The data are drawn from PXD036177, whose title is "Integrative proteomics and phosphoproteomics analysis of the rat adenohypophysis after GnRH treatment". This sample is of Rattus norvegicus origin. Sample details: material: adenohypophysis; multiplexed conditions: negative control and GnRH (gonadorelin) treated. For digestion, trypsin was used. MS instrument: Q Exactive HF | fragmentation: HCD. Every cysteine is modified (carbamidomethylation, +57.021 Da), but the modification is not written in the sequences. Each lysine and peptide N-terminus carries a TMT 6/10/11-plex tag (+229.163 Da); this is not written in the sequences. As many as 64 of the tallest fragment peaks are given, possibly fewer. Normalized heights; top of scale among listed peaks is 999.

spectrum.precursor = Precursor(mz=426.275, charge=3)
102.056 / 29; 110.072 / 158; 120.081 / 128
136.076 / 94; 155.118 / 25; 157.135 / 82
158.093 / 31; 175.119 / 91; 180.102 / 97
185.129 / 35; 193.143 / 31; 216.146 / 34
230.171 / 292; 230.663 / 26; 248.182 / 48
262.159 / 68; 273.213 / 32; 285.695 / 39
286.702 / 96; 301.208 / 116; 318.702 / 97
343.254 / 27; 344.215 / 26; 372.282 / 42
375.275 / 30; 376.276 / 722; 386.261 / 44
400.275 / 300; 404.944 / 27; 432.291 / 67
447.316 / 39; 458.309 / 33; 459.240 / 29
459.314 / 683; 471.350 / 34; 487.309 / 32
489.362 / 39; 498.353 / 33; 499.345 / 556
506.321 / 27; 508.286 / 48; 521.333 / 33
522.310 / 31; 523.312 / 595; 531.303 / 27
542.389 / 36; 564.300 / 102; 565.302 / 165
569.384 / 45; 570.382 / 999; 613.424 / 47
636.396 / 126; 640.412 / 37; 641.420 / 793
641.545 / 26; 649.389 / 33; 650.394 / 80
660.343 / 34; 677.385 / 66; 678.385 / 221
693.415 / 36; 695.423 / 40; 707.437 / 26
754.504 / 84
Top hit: AVVAALM[+15.9949]K
Posterior probability: 99%
Modifications: oxidation on M7; Elemental formula: C52[13C]8H107N11[15N]2O14S; Calculated mass: 1275.7990 Da; Explained intensity: 72%; Backbone bonds with an ion: 7 of 7; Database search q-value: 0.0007; Measured neutral mass: 1275.803 Da; Order taken from the database: none
What each peak is: 157.14 = internal AL-CO, 185.13 = internal AL, 230.17 = whole tag, 262.16 = y2^2, 273.21 = a1, 286.70 = y3-CH4SO^2, 301.21 = b1, 318.70 = y3^2, 372.28 = a2, 376.28 = y1, 400.28 = b2, 404.94 = parent-CH4SO^3, 459.31 = y2-CH4SO, 471.35 = a3, 499.35 = b3, 523.31 = y2, 542.39 = a4, 570.38 = b4, 613.42 = a5, 636.40 = y3, 641.42 = b5, 707.44 = y4, 754.50 = b6